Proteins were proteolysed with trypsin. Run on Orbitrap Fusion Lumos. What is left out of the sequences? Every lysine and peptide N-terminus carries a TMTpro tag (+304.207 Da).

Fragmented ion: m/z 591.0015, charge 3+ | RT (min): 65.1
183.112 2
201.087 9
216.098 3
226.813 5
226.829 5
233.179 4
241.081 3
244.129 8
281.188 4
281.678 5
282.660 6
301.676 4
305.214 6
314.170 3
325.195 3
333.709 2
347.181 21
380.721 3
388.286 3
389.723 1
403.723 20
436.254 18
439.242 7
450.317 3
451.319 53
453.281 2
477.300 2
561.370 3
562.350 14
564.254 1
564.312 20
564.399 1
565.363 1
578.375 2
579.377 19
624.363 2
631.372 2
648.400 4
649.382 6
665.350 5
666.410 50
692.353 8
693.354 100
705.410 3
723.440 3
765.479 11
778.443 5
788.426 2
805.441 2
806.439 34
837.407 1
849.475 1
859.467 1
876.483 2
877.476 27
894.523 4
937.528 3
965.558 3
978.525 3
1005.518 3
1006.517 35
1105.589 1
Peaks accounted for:
mz,ion
451.319,y1
579.377,y2
666.410,y3
333.709,y3^2
765.479,y4
894.523,y5
965.558,y6
436.254,b1
564.312,b2
693.354,b3
806.439,b4
877.476,b5
1006.517,b6
1105.589,b7
561.370,y2-H2O
562.350,y2-NH3
281.678,y2-NH3^2
648.400,y3-H2O
649.382,y3-NH3
325.195,y3-NH3^2
788.426,b4-H2O
859.467,b5-H2O
778.443,a4
849.475,a5
978.525,a6
201.087,internal AQ[+0.9840]
216.098,internal SQ
314.170,internal ELA
305.214,intact tag
Possible peptides: {"MQELAQ[+0.9840]VSQK": 0.99}
Modifications: deamidation on Q6 | Elemental formula: C64[13C]14H133N15[15N]4O24S | Bonds covered: 9 of 9 | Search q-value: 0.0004 | Order not shown by the fragments: none